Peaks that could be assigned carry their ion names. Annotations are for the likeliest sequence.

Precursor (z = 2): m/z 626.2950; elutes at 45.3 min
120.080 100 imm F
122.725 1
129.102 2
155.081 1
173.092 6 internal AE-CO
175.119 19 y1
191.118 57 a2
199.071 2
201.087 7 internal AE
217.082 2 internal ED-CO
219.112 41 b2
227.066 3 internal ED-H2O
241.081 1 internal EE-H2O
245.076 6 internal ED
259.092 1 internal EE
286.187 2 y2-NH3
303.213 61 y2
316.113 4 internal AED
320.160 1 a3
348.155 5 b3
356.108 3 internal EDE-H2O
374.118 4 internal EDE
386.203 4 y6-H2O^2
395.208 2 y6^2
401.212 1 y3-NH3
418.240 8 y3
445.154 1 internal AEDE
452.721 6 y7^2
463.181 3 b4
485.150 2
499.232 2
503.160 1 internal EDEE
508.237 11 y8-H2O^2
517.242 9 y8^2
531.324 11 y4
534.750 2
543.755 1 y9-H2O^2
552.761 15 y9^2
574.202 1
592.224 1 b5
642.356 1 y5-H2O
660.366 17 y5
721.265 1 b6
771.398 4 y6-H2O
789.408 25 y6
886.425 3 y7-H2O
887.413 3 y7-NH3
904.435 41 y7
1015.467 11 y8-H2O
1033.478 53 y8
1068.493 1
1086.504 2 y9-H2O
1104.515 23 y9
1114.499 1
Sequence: FAEDEELDKR, very high
PTMs: none | Formula: C53H82N14O21 | Precursor error: -2.0 ppm | Matched intensity: 97% | Bond coverage: 9 of 9 | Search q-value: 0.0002 | Neutral mass: 1250.575 Da

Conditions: The sample was prepared from Marchantia polymorpha. Protein digestion was performed with trypsin. For these measurements the instrument was Orbitrap Exploris 480 and fragmentation was done by HCD.